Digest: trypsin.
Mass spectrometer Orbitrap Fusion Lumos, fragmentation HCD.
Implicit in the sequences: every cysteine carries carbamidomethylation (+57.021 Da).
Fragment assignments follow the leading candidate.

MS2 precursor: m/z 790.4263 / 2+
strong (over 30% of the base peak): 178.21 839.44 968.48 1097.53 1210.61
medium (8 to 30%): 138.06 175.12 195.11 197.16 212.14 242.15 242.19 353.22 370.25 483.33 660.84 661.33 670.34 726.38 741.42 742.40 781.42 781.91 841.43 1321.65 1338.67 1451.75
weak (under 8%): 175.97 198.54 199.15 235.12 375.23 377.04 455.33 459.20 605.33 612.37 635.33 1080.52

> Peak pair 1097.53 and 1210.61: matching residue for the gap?
With a residue mass of 113.08, leucine or isoleucine (L/I) matches the gap of 113.08.

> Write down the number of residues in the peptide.
Its length is 13 residues.

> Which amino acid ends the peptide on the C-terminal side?
Arginine, R.

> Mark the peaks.
- 175.12: y1 +R
- 375.23: y3 +TV
- 605.33: y5 +TE
- 742.40: y6 +H
- 839.44: y7 +P
- 968.48: y8 +E
- 1097.53: y9 +E
- 1210.61: y10 +L
- 1338.67: y11 +Q
- 1451.75: y12 +L
- 726.38: y12(2+)
- 242.19: b2 +KL
- 370.25: b3 +Q
- 483.33: b4 +L
- 612.37: b5 +E
- 741.42: b6 +E
- 1080.52: y9-NH3
- 1321.65: y11-NH3
- 660.84: y11-H2O(2+)
- 661.33: y11-NH3(2+)
- 353.22: b3-NH3
- 781.42: precursor-H2O(2+)
- 781.91: precursor-NH3(2+)
- 235.12: int. PH
- 242.15: int. LQ

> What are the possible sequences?
KLQLEEPHTETVR
Est. probability: 0.99